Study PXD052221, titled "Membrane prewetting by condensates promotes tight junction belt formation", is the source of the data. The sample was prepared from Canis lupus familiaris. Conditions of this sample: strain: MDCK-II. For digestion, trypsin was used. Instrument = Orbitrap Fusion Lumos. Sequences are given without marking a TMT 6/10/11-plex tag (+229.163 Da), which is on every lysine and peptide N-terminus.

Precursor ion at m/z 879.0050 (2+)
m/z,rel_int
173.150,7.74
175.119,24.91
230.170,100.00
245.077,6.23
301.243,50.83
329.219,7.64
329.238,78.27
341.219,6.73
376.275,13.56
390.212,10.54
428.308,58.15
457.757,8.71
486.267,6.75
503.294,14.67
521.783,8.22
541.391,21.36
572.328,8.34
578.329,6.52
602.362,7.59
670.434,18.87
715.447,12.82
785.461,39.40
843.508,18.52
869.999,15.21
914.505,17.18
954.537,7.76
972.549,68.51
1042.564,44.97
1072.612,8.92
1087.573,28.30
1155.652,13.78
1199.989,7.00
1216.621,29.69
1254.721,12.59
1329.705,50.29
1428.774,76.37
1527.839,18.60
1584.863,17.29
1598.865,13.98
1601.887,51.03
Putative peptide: VVIEDEQLVLGASR (secure)
Modified residues: only the fixed ones; Formula: C74[13C]4H134N19[15N]O25; Theoretical neutral mass: 1755.9934 Da; Matched intensity: 83%; Bond coverage: 11 of 13; Observed mass: 1755.995 Da; Residues the ladder does not order: G11-S13
Explained peaks:
y1: 175.12
tag ion: 230.17
internal ED: 245.08
a1: 301.24
b1: 329.24
internal QLV: 341.22
y4: 390.21
b2: 428.31
y5-NH3: 486.27
y5: 503.29
b3: 541.39
y6: 602.36
b4: 670.43
y7: 715.45
b5: 785.46
y8: 843.51
precursor-H2O²⁺: 870.00
b6: 914.51
y9-H2O: 954.54
y9: 972.55
b7: 1042.56
y10: 1087.57
b8: 1155.65
y11: 1216.62
b9: 1254.72
y12: 1329.71
y13: 1428.77